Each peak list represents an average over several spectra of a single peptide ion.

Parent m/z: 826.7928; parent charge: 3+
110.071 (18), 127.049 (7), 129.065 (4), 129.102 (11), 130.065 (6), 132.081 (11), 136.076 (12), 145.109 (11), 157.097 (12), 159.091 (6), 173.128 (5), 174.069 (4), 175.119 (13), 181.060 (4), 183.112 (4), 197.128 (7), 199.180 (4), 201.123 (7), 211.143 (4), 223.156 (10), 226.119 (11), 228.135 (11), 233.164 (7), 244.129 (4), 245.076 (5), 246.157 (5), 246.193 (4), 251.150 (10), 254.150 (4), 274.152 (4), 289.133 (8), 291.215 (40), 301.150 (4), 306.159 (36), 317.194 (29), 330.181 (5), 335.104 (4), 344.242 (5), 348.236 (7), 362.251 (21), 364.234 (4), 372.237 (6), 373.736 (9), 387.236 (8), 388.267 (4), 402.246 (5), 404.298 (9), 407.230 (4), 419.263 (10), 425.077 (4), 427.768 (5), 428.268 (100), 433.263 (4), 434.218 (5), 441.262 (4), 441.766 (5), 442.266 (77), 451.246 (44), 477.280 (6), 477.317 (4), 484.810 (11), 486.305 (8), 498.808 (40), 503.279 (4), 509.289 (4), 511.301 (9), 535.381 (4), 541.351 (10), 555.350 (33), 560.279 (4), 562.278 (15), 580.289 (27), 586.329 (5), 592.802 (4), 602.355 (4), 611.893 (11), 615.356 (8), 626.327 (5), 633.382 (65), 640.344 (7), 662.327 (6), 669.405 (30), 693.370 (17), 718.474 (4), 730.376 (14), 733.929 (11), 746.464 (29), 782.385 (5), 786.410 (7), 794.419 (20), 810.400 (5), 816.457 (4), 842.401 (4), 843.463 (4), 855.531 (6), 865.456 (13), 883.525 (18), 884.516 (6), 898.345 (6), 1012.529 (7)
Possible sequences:
1. [iTRAQ4plex]-TK[iTRAQ4plex]DLHIILDEFATLEC[Carbamidomethyl]K[iTRAQ4plex] [0.99]
Theoretical neutral mass: 2477.3565 Da
Order taken from the database: K2-D3
Assigned peaks:
mz,ion
291.215,y1
451.246,y2
580.289,y3
693.370,y4
794.419,y5
865.456,y6
1012.529,y7
246.157,b1
633.382,b3
317.194,b3++
746.464,b4
373.736,b4++
883.525,b5
442.266,b5++
498.808,b6++
555.350,b7++
611.893,b8++
669.405,b9++
733.929,b10++
434.218,y2-NH3
562.278,y3-H2O
433.263,b5-H2O++
718.474,a4
855.531,a5
223.156,internal-LH-CO
245.076,internal-DE
251.150,internal-LH
364.234,internal-LHI
477.317,internal-LHII
110.071,imm. H
145.109,intact tag
884.516,b5 isotope

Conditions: Species of origin: Plasmodium falciparum. The technique used to fragment the peptides was HCD.